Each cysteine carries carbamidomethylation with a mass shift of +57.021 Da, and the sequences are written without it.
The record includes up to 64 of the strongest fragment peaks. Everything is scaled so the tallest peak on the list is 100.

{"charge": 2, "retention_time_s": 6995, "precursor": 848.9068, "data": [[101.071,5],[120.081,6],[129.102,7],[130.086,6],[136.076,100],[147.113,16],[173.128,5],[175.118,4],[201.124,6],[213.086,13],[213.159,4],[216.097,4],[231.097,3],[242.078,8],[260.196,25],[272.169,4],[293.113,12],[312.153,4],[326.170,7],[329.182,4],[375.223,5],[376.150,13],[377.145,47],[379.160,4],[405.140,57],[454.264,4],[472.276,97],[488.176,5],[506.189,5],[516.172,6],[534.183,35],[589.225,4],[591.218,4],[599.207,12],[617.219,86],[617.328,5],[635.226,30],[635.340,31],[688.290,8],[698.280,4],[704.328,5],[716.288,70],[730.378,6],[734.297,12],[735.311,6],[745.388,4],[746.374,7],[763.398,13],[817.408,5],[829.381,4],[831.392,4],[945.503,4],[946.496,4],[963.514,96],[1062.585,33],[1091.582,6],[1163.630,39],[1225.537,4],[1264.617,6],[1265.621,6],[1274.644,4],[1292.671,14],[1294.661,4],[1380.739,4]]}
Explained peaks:
147.113  y1 +K
260.196  y2 +L
375.223  y3 +D
472.276  y4 +P
635.340  y5 +Y
763.398  y6 +Q
963.514  y8 +LS
1062.585  y9 +V
1163.630  y10 +T
1292.671  y11 +E
242.078  b3 +SN[Ammonia-loss]G
405.140  b4 +Y
534.183  b5 +E
635.226  b6 +T
734.297  b7 +V
1225.537  b11
129.102  y1-H2O
130.086  y1-NH3
454.264  y4-H2O
617.328  y5-H2O
745.388  y6-H2O
746.374  y6-NH3
945.503  y8-H2O
946.496  y8-NH3
516.172  b5-H2O
617.219  b6-H2O
716.288  b7-H2O
377.145  a4
506.189  a5
173.128  internal TV-CO
201.124  internal TV
213.086  internal PD
213.159  internal VL
216.097  internal SQ
231.097  internal ET
293.113  internal YE
326.170  internal PDL
329.182  internal LSQ
376.150  internal YPD
379.160  internal SQY
101.071  imm(Q)
136.076  imm(Y)
Proposed peptide: SN[Ammonia-loss]GYETVLSQYPDLK
Posterior probability: 70%
Alternative assignments: anything else (prob. 30%)
Observed mass: 1695.799 Da

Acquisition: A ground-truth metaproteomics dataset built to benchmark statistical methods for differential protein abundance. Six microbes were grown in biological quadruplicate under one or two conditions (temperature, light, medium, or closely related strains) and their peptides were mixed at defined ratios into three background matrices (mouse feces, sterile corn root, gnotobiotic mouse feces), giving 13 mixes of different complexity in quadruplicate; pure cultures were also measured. Proteins were digested with trypsin. Note that the data were acquired on Orbitrap Exploris 480 with HCD fragmentation.